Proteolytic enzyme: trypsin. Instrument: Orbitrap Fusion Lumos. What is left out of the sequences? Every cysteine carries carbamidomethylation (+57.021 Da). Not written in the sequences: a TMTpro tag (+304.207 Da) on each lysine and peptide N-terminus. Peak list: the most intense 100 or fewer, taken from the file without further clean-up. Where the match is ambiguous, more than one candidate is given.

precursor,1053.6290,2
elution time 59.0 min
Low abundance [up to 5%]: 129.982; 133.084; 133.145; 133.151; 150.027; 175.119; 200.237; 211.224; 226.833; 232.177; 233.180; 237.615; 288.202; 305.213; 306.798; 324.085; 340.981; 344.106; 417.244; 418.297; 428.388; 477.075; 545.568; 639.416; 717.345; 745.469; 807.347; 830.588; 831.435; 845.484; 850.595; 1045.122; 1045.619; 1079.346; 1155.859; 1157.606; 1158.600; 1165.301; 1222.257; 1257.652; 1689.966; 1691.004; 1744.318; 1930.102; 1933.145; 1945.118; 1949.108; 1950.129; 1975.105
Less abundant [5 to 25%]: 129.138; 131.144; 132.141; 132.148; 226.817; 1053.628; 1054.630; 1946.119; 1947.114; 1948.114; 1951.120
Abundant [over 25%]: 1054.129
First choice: LKVQAQIQGDEIR
Assignment confidence: secure
Next best: -
PTMs: only the fixed ones | Mass error: -0.9 ppm | Intensity explained: 24% | Cleavages seen: 6 of 12 | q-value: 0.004
Fragment assignments: 175.119 -> y1 | 288.202 -> y2 | 417.244 -> y3 | 717.345 -> y6 | 418.297 -> b1 | 850.595 -> b2 | 1045.122 -> precursor-17^2 | 1053.628 -> precursor^2 | 305.213 -> whole tag | 129.138 -> reporter ion | 131.144 -> reporter ion | 132.141 -> reporter ion | 132.148 -> reporter ion | 133.145 -> reporter ion | 133.151 -> reporter ion | 1045.619 -> precursor-17^2 13C